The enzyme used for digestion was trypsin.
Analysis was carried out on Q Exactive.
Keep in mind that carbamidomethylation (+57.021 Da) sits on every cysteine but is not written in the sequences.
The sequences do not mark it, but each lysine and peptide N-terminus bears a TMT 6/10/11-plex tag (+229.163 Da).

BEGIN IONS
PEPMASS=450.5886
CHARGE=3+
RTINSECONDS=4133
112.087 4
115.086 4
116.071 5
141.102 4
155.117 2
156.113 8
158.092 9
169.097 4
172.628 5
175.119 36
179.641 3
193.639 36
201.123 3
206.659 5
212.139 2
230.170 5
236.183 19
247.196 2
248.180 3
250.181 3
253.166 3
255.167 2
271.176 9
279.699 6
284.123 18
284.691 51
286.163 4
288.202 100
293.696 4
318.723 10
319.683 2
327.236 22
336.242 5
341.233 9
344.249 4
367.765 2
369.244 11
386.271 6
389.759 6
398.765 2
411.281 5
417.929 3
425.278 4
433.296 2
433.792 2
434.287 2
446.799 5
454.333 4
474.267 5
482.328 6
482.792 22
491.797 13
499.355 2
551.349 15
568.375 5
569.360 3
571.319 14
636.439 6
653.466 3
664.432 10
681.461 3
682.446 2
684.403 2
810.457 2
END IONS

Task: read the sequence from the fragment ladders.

Neutral precursor mass: 1348.744 Da, from m/z 450.5886 at charge 3+.

Starting from water plus a proton (19.018), the y series reads from the C-terminus:
y1 175.119: +156.101 = R
y2 288.202: +113.083 = L/I
y? 474.267: +186.065 = a gap that fits W, or A + D, or E + G (order open)
y? 571.319: +97.052 = P
y? 684.403: +113.084 = L/I
Subtract the last y ion from the whole peptide (MH+): 665.35 = an unresolved gap

b series, N-terminal end first, starting from the mass of a proton (1.007):
b1 386.271: +385.264 = R with the terminal +229.16
b2 499.355: +113.084 = L/I

Given the precursor mass, the b ion at 499.355 and the y ion at 684.403 break bonds that are 167.00 apart: S(+79.97)

Sequence with mass gaps: RLS[Phospho]LP(186.065 Da)LR. Read L as L or I.

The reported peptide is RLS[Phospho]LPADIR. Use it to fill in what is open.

186.065: AD, 186.064 by calculation
Total: 1348.743 Da calculated, 1348.744 Da from the precursor.

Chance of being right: 99%
Marked peaks: 288.20 y(2), 284.69 b(3)-H3PO4 2+, 175.12 y(1), 193.64 b(1) 2+, 482.79 b(7)-H3PO4 2+, 284.12 PAD internal, 571.32 y(5), 271.18 y(2)-NH3, 341.23 b(4)-H3PO4 2+, 158.09 y(1)-NH3, 389.76 b(5)-H3PO4 2+, 386.27 b(1), 482.33 b(2)-NH3, 230.17 intact tag, 568.38 b(3)-H3PO4, 474.27 y(4), 169.10 PA internal, 141.10 PA-CO internal, 112.09 imm. R-NH3, 286.16 y(5) 2+, 425.28 b(6)-H3PO4 2+, 250.18 b(2) 2+, 417.93 parent-H3PO4 3+, 681.46 b(4)-H3PO4, 499.36 b(2), 684.40 y(6)